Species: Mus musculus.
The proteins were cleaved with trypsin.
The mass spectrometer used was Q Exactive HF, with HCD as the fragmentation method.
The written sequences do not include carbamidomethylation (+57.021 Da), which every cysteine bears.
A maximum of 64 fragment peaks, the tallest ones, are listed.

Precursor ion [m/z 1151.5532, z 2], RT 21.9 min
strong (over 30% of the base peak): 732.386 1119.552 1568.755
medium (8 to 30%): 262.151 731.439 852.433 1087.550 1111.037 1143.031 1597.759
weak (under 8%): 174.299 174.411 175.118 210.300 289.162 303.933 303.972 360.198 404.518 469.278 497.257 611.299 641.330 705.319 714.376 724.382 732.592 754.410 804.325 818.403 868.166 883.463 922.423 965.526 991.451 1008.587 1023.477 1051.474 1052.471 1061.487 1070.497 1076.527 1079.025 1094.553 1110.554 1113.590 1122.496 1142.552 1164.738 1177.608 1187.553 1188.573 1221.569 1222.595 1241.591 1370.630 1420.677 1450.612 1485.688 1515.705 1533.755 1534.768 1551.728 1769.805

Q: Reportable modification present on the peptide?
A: Yes. Present: oxidation on M3 and oxidation on M10.

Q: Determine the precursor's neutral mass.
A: Evaluating 2 × (m/z − 1.00728) gives 2301.092 Da.

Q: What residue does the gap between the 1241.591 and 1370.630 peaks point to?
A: It works out to 129.039, which fits glutamate (E) (residue mass 129.043).

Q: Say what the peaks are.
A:
* 175.12 = y1
* 289.16 = y2
* 360.20 = y3
* 497.26 = y4
* 611.30 = y5
* 705.32 = b6
* 724.38 = y6
* 754.41 = b7-64
* 818.40 = b7
* 852.43 = y7
* 965.53 = y8
* 1061.49 = b9
* 1094.55 = y9
* 1142.55 = prec-18^2
* 1143.03 = prec-17^2
* 1177.61 = y10-64
* 1241.59 = y10
* 1370.63 = y11
* 1420.68 = y12-64
* 1597.76 = y13
* 1769.81 = y15

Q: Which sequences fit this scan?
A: KKM(+15.99)EGDLNEM(+15.99)EIQLNHANR
Match confidence: 99%
Other candidates: none close